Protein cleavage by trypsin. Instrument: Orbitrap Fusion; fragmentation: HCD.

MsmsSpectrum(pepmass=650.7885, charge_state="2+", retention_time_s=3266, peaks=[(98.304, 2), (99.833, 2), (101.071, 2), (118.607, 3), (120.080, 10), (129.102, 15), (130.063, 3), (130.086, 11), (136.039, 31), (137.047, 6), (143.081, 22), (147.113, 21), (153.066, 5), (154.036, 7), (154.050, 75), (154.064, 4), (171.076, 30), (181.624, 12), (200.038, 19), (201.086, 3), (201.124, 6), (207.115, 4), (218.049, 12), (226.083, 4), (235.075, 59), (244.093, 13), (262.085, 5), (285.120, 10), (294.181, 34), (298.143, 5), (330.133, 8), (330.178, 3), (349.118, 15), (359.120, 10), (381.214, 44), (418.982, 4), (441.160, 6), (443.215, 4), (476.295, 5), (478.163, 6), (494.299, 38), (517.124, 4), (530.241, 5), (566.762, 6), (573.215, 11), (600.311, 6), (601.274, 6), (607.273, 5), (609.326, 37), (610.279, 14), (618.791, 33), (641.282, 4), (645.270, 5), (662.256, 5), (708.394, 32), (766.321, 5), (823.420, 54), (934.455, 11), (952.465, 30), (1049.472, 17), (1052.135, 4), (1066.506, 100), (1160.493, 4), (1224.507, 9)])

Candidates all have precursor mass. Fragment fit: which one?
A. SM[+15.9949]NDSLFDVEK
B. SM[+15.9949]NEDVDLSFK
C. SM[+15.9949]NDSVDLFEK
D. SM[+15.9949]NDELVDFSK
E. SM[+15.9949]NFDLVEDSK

SM[+15.9949]NEDVDLSFK, option B. Compare the matched b and y ions: 6 for A, 13 for B, 6 for C, 8 for D and 6 for E.

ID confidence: 99%
Labelled peaks:
120.080: immonium F
129.102: y1-H2O
130.086: y1-NH3
147.113: y1
171.076: b2-CH4SO
201.124: int(LS)
226.083: int(NE-H2O)
235.075: b2
244.093: int(NE)
262.085: int(M[+15.9949]N)
285.120: b3-CH4SO
294.181: y2
330.133: int(DVD)
349.118: b3
359.120: int(NED)
381.214: y3
443.215: int(DVDL)
476.295: y4-H2O
478.163: b4
494.299: y4
607.273: y10++
609.326: y5
618.791: parent-CH4SO++
708.394: y6
823.420: y7
934.455: y8-H2O
952.465: y8
1049.472: y9-NH3
1066.506: y9